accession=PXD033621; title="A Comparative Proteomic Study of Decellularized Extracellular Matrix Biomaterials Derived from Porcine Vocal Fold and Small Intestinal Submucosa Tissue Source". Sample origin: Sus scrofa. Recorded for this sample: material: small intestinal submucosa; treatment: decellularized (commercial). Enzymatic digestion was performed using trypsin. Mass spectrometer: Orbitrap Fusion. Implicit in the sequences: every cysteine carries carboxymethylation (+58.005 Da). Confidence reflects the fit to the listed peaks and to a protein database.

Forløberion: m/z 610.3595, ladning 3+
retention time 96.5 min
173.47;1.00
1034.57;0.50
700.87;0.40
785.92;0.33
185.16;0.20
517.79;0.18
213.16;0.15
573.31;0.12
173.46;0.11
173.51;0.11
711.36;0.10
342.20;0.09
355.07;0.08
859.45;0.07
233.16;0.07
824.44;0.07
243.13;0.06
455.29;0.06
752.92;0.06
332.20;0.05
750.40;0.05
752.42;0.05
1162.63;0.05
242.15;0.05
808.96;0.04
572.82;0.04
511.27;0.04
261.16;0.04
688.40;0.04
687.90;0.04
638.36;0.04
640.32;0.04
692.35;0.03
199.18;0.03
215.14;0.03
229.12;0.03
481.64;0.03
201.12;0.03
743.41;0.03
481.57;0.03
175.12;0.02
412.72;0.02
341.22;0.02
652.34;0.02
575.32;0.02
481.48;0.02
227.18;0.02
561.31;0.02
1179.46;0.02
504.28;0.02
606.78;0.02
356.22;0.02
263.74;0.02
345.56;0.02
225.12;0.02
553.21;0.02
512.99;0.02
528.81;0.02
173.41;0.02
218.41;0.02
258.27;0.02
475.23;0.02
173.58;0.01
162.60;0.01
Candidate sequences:
* VLIEVLQPLIAEHQAR [0.99]
Modifications: none; Elemental formula: C83H141N23O23; Calculated monoisotopic mass: 1828.0571 Da; Cleavages seen: 11 of 15; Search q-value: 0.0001; Observed mass: 1828.057 Da; Stretches of unproven order: V1-L2, P8-L9, H13-A15
Fragment ions:
mz,ion
175.12,y1
511.27,y4
640.32,y5
711.36,y6
824.44,y7
412.72,y7++
1034.57,y9
517.79,y9++
1162.63,y10
638.36,y11++
687.90,y12++
752.42,y13++
808.96,y14++
213.16,b2
455.29,b4
572.82,y10-H2O++
573.31,y10-NH3++
743.41,y13-H2O++
185.16,a2
341.22,int VLQ
342.20,int IEV
356.22,int LIE
752.92,y13++ M+1